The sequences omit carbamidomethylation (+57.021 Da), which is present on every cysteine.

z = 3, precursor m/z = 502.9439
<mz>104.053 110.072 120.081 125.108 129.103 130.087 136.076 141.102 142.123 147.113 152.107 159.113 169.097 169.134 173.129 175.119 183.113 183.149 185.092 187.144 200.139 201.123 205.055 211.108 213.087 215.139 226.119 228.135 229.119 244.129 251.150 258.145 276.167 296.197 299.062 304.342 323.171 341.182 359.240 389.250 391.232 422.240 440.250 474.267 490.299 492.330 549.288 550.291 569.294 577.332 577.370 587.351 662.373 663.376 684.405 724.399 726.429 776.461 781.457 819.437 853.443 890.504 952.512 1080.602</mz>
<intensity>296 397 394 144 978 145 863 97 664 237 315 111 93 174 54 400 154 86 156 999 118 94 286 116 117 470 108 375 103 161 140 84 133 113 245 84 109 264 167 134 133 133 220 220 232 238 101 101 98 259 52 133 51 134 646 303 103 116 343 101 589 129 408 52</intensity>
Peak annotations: 120.081 imm(F); 175.119 y1; 187.144 a2; 215.139 b2; 276.167 y2; 341.182 int. PDK; 389.250 y3; 440.250 int. PDKV; 490.299 y4; 569.294 int. PDKVE; 577.332 y5; 724.399 y6; 853.443 y7; 952.512 y8; 1080.602 y9
Peptide call: LTPDKVEFSTLTR 0.99
Molecular formula: C67H111N17O22; Theoretical neutral mass: 1505.8090 Da; Matched intensity: 33%; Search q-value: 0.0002; Neutral mass: 1505.810 Da; Residues whose order the peaks leave open: L1-T2, P3-D4

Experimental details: The proteins had been digested by trypsin. Spectra from Q Exactive.